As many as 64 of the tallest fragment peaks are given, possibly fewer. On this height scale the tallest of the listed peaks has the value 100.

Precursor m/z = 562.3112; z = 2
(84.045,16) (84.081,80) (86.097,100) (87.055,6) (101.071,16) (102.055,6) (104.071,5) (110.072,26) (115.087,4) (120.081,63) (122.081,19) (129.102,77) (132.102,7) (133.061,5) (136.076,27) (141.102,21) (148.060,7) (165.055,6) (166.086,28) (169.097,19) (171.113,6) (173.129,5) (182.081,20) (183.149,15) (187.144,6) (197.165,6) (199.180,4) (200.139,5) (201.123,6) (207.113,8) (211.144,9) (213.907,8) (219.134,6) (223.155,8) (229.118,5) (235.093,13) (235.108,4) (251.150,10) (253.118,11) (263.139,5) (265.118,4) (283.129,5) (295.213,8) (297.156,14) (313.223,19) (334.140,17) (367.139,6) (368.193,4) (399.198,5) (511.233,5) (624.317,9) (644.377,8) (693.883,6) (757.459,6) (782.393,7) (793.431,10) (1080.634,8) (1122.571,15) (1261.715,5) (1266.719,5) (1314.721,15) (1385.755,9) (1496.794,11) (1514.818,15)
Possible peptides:
1. KAIPSFLNSF: confident
Calculated mass: 1122.6073 Da
Error: +0.4 ppm
Share of listed intensity explained: 37%
Bond coverage: 6 of 9
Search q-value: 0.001
Protein match: Unhealthy ribosome biogenesis protein 2 homolog (URB2, Q14146)
Precursor neutral mass: 1122.608 Da
Assignments:
(84.045,16)(unknown) (84.081,80)(K-NH3 immonium) (86.097,100)(L/I immonium) (87.055,6)(N immonium) (101.071,16)(unknown) (102.055,6)(unknown) (104.071,5)(unknown) (110.072,26)(unknown) (115.087,4)(unknown) (120.081,63)(F immonium) (122.081,19)(unknown) (129.102,77)(unknown) (132.102,7)(unknown) (133.061,5)(unknown) (136.076,27)(unknown) (141.102,21)(unknown) (148.060,7)(unknown) (165.055,6)(unknown) (166.086,28)(y1) (169.097,19)(unknown) (171.113,6)(unknown) (173.129,5)(unknown) (182.081,20)(unknown) (183.149,15)(unknown) (187.144,6)(unknown) (197.165,6)(unknown) (199.180,4)(unknown) (200.139,5)(b2) (201.123,6)(unknown) (207.113,8)(unknown) (211.144,9)(unknown) (213.907,8)(unknown) (219.134,6)(unknown) (223.155,8)(unknown) (229.118,5)(unknown) (235.093,13)(unknown) (235.108,4)(y2-H2O) (251.150,10)(unknown) (253.118,11)(y2) (263.139,5)(unknown) (265.118,4)(unknown) (283.129,5)(unknown) (295.213,8)(b3-H2O) (297.156,14)(unknown) (313.223,19)(b3) (334.140,17)(unknown) (367.139,6)(unknown) (368.193,4)(unknown) (399.198,5)(unknown) (511.233,5)(unknown) (624.317,9)(unknown) (644.377,8)(b6) (693.883,6)(unknown) (757.459,6)(b7) (782.393,7)(unknown) (793.431,10)(unknown) (1080.634,8)(unknown) (1122.571,15)(unknown) (1261.715,5)(unknown) (1266.719,5)(unknown) (1314.721,15)(unknown) (1385.755,9)(unknown) (1496.794,11)(unknown) (1514.818,15)(unknown)

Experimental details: Species listed for the study: Homo sapiens and Human immunodeficiency virus 1. The sample: strain: CD4.221-C*12:02; material: B lymphoblastoid cells; treatment: HIV-1 NL4-3 PolV472A infection; genotype: virus Pol V472A mutant; time: 3 days post infection; extract: HLA class I peptides (W6/32 immunoprecipitation); fraction: even fraction pool. Peptides analyzed as is, no protease digest. Recorded on Q Exactive HF.